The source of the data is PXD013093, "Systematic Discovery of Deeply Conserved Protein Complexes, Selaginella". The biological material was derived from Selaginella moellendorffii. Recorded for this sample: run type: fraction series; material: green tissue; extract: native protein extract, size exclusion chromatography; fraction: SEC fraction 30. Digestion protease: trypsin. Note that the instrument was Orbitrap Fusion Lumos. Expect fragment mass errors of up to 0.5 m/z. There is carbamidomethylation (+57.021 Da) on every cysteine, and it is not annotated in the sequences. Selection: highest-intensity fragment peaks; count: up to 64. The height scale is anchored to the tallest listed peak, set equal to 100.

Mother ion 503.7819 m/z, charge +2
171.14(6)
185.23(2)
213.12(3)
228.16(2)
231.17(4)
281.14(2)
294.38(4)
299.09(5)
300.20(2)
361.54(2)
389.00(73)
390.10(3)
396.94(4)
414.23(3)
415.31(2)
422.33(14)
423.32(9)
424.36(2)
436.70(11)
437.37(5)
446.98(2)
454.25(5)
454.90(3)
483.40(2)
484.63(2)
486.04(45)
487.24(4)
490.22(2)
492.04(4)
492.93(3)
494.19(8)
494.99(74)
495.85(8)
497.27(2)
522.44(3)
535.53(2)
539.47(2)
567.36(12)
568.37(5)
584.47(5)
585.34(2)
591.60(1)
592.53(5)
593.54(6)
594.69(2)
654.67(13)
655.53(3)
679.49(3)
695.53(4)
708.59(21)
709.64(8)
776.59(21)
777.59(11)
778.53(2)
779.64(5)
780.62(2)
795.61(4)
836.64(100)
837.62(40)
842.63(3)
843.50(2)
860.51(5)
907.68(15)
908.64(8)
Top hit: VAGADAVYLK (prob. 0.99)
Elemental formula: C46H75N11O14 | Calculated mass: 1005.5495 Da | Precursor error: -0.2 ppm | Matched intensity: 47% | Bond coverage: 8 of 9 | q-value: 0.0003 | Source protein: indole-3-glycerol-phosphate synthase (SELMODRAFT_407368, D8R4T6) | Species: Selaginella moellendorffii | Observed mass: 1005.549 Da
Peaks accounted for: y8 at 836.64 | prec-18^2 at 494.99 | y8 M+1 at 837.62 | y6 at 708.59 | y9 at 907.68 | y9 M+1 at 908.64 | y6 M+1 at 709.64 | y5 at 593.54 | b9 at 860.51 | y7 at 779.64 | b7 at 584.47 | b9-18 at 842.63 | y4 at 522.44 | y5 M+1 at 594.69 | b9-18 M+1 at 843.50 | b7 M+1 at 585.34 | y7 M+1 at 780.62